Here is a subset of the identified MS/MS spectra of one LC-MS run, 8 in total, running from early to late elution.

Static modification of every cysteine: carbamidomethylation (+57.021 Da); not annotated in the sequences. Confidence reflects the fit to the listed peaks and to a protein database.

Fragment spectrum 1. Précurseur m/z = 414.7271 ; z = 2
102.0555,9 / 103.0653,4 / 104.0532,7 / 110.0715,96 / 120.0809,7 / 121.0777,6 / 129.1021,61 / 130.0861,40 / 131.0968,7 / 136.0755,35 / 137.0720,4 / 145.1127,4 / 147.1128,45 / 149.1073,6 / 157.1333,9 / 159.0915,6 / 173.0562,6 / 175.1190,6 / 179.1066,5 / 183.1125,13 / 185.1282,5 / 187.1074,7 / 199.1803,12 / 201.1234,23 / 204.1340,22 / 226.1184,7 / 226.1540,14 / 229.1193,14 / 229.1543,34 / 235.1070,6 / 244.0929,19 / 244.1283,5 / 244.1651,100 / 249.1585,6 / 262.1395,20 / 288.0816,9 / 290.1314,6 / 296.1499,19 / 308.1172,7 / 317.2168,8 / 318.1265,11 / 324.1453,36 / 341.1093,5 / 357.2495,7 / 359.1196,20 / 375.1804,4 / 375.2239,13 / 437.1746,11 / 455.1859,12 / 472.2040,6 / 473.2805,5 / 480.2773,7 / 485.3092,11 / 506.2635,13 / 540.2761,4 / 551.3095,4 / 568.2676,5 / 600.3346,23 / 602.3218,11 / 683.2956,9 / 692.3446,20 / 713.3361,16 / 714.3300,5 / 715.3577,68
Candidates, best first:
#1 IDDGALPK - 0.99
Bond coverage: 6 of 7
Taxon: Physcomitrium patens
What each peak is:
ion	m/z
y1+	147.1128
y2+	244.1651
y3+	357.2495
y5+	485.3092
y6+	600.3346
y7+	715.3577
b2+	229.1193
b5+	472.2040
y1-H2O+	129.1021
y1-NH3+	130.0861
y2-H2O+	226.1540
a2+	201.1234
DGA internal	244.0929
DDG internal	288.0816
DDGA internal	359.1196

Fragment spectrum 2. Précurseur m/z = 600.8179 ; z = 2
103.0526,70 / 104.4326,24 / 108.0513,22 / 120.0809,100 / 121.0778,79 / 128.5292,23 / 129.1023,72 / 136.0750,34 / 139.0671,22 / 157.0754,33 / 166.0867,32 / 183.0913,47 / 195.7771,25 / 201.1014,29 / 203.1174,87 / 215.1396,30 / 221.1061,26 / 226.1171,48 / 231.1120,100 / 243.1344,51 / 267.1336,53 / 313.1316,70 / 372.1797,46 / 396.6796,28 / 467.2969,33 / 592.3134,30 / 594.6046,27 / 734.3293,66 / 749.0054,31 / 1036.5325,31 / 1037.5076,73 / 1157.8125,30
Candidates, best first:
#1 KLPQPPEGSTF - 0.90
Bond coverage: 3 of 10
What each peak is:
ion	m/z
y1+	166.0867
y2+	267.1336
y7+	734.3293
b4+	467.2969
parent-NH3++	592.3134
imm F	120.0809

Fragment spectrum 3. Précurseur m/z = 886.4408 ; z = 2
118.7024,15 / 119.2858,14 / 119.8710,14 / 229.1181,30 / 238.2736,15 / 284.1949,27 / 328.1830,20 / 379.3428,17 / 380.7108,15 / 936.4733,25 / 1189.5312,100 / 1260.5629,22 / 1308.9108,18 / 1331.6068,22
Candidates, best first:
#1 VEVIAAPEDSDTADALR - 0.90
Bond coverage: 5 of 16
Taxon: Physcomitrium patens
What each peak is:
ion	m/z
y11+	1189.5312
y12+	1260.5629
y13+	1331.6068
b2+	229.1181
b3+	328.1830
VIA internal	284.1949

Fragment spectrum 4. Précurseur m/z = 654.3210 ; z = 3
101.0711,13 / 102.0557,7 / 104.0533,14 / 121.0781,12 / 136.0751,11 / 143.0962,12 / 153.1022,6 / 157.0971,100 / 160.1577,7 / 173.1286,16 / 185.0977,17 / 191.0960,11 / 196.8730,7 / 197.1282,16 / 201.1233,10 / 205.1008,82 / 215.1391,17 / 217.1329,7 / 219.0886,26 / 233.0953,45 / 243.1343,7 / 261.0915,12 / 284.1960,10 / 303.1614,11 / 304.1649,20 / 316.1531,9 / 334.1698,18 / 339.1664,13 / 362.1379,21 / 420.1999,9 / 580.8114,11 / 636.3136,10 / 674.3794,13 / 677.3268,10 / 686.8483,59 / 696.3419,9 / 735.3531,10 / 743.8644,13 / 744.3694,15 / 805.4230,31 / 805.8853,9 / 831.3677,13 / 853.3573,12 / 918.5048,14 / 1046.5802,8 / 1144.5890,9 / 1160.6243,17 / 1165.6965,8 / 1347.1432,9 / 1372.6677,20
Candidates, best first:
#1 TMEINPDNQIMEELRK - 0.99
Bond coverage: 9 of 15
What each peak is:
ion	m/z
y5+	674.3794
y6+	805.4230
y7+	918.5048
y8+	1046.5802
y9+	1160.6243
y9++	580.8114
y11+	1372.6677
y11++	686.8483
y12++	743.8644
b2+	233.0953
b3+	362.1379
y12-NH3++	735.3531
a2+	205.1008
EI-CO internal	215.1391
EI internal	243.1343
ME internal	261.0915
imm Q	101.0711
imm E	102.0557
imm M	104.0533
y12++ isotope	744.3694

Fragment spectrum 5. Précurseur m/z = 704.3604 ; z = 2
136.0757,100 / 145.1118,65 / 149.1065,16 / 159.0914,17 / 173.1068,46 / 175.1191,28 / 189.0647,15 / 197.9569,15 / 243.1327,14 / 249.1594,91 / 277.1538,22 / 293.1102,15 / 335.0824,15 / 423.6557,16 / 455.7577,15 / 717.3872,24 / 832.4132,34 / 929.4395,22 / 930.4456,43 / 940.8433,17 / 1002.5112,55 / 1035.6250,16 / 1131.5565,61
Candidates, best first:
#1 IYEGLDSNLLDR - 0.90
Bond coverage: 5 of 11
Taxon: Physcomitrium patens
What each peak is:
ion	m/z
y1+	175.1191
y6+	717.3872
y7+	832.4132
y9+	1002.5112
y10+	1131.5565
b2+	277.1538
a2+	249.1594
YE internal	293.1102
imm Y	136.0757

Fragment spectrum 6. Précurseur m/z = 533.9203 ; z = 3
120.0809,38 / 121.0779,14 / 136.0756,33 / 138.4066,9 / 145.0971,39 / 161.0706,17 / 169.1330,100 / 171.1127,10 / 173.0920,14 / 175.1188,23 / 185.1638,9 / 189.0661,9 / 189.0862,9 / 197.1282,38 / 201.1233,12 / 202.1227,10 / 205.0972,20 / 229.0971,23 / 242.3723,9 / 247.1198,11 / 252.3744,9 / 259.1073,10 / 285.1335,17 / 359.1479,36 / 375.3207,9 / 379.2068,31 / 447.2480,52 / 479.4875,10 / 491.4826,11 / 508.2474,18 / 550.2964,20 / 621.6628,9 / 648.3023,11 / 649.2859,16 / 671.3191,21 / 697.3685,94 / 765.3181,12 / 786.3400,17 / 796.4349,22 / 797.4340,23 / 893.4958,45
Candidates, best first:
#1 FHDLSLTDYEGFR - 0.99
Bond coverage: 6 of 12
Taxon: Physcomitrium patens
What each peak is:
ion	m/z
y1+	175.1188
y3+	379.2068
y4+	508.2474
y5+	671.3191
y6+	786.3400
b2+	285.1335
imm F	120.0809
imm Y	136.0756

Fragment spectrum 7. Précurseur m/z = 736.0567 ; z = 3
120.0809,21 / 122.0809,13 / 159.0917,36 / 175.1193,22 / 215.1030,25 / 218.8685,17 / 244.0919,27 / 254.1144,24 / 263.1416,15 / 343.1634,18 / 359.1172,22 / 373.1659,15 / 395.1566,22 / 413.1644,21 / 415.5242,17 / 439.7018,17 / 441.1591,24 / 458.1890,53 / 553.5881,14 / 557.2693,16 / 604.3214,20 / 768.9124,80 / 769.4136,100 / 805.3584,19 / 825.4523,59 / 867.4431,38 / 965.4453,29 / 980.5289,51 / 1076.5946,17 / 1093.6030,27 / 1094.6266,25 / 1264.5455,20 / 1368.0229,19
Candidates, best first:
#1 VDNEVLPSSTAILENAHGLAR - 0.90
Bond coverage: 8 of 20
Taxon: Physcomitrium patens
What each peak is:
ion	m/z
y1+	175.1193
y8+	867.4431
y9+	980.5289
y10+	1093.6030
y15++	768.9124
y16++	825.4523
b2+	215.1030
b4+	458.1890
y10-NH3+	1076.5946
b4-NH3+	441.1591
NE internal	244.0919
NEV internal	343.1634
DNE internal	359.1172
y15++ isotope	769.4136

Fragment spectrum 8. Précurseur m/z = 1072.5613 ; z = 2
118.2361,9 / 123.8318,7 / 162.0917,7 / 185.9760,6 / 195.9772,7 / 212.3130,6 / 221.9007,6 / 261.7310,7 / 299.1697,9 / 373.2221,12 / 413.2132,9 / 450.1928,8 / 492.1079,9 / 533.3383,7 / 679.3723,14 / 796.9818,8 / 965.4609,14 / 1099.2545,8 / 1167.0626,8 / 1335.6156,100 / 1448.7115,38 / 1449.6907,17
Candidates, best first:
#1 AINGQLVLPTGDGTAEFSTPR - 0.90
Bond coverage: 5 of 20
Taxon: Physcomitrium patens
What each peak is:
ion	m/z
y3+	373.2221
y9+	965.4609
y13+	1335.6156
y14+	1448.7115
b3+	299.1697
b7-NH3+	679.3723
INGQ internal	413.2132

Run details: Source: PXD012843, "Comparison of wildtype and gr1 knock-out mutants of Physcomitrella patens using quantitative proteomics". The sample is from Physcomitrium patens. Recorded for this sample: material: protonema; treatment: low light; mixed genotypes: wild type background (plastid roGFP2 sensor line) and gr1 knockout. The sample was digested using trypsin. The spectra come from Q Exactive, and fragmentation was by HCD.